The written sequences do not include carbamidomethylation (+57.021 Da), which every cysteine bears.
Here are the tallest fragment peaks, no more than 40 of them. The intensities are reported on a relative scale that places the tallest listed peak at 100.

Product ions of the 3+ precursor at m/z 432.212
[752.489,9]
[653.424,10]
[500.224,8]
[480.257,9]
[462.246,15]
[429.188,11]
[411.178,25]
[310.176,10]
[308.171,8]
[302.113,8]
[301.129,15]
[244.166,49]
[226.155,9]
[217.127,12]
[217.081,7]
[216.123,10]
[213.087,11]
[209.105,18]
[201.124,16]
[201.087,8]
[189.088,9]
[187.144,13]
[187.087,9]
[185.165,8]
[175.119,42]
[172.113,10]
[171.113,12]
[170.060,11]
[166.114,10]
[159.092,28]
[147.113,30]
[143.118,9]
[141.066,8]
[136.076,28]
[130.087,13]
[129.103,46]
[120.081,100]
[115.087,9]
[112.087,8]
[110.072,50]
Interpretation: HYQAAWDLYK
Reliability: 99%
Modifications: none
Chemical formula: C62H83N15O16
Backbone bonds with an ion: 5 of 9
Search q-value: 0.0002
From protein: Heat shock protein STI1 (NCU00714, Q7SET2)
Species: Neurospora crassa
Measured neutral mass: 1293.614 Da
Explained peaks:
[752.489,9] "unknown"
[653.424,10] "unknown"
[500.224,8] "b(4)+"
[480.257,9] "unknown"
[462.246,15] "unknown"
[429.188,11] "b(3)+"
[411.178,25] "b(3)-H2O+"
[310.176,10] "y(2)+"
[308.171,8] "unknown"
[302.113,8] "unknown"
[301.129,15] "b(2)+"
[244.166,49] "unknown"
[226.155,9] "unknown"
[217.127,12] "unknown"
[217.081,7] "unknown"
[216.123,10] "unknown"
[213.087,11] "unknown"
[209.105,18] "unknown"
[201.124,16] "unknown"
[201.087,8] "unknown"
[189.088,9] "unknown"
[187.144,13] "unknown"
[187.087,9] "unknown"
[185.165,8] "unknown"
[175.119,42] "unknown"
[172.113,10] "unknown"
[171.113,12] "unknown"
[170.060,11] "unknown"
[166.114,10] "unknown"
[159.092,28] "W immonium"
[147.113,30] "y(1)+"
[143.118,9] "unknown"
[141.066,8] "unknown"
[136.076,28] "Y immonium"
[130.087,13] "y(1)-NH3+"
[129.103,46] "y(1)-H2O+"
[120.081,100] "unknown"
[115.087,9] "unknown"
[112.087,8] "unknown"
[110.072,50] "H immonium"

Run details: Biological source: Neurospora crassa. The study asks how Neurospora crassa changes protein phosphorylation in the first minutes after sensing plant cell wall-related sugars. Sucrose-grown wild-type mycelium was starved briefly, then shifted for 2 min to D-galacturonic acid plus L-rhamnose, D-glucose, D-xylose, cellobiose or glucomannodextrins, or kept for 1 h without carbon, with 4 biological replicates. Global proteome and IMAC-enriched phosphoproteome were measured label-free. Sample details: strain: FGSC 2489; genotype: wild type; medium: Vogel's salts, pre-grown on 2% sucrose; treatment: D-galacturonic acid + L-rhamnose; dose: 1 mM each; time: 2 minute. Cleavage enzyme: trypsin. The instrument used was Q Exactive.